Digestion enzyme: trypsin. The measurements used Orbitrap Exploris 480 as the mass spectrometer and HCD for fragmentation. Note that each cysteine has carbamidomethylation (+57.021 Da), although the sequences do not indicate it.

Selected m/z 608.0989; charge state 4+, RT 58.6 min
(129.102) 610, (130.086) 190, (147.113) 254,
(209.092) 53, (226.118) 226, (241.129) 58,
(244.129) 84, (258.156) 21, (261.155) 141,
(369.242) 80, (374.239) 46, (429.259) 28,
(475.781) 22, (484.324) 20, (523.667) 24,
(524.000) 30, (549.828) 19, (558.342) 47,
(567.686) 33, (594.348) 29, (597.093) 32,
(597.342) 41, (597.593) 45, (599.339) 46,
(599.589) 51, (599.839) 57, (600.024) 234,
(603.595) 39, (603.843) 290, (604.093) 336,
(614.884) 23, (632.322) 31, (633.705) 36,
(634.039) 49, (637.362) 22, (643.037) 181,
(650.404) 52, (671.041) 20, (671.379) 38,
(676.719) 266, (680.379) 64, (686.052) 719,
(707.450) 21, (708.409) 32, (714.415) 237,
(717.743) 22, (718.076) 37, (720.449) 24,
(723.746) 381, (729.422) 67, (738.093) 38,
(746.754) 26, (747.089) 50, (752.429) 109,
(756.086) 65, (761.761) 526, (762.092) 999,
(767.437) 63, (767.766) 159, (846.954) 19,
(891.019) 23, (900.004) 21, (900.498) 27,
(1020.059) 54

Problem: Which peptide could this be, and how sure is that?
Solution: TRIIPRHLQLAIRNDEELNK
Est. probability: 99%

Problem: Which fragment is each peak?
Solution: b19^3+ iso1 = 762.092 | b17^3+ = 686.052 | y1-H2O = 129.102 | b19^3+ = 761.761 | b18^3+ = 723.746 | parent-NH3^4+ iso1 = 604.093 | parent-NH3^4+ = 603.843 | y1 = 147.113 | b15^3+ = 600.024 | y1-NH3 = 130.086 | b16^3+ = 643.037 | y2 = 261.155 | y2-NH3 = 244.129 | b6^2+ = 369.242 | b2-NH3 = 241.129 | b17-NH3^2+ = 1020.059 | b11^2+ = 650.404 | b9^2+ = 558.342 | y3 = 374.239 | parent-H2O^4+ = 603.595 | y5 = 632.322 | b13^3+ iso1 = 524.000 | b7-NH3^2+ = 429.259 | b6-NH3 = 720.449 | b13^3+ = 523.667 | b10^2+ = 614.884 | b15-NH3^2+ = 891.019 | b2 = 258.156 | b4 = 484.324 | b9-NH3^2+ = 549.828 | y14^2+ = 846.954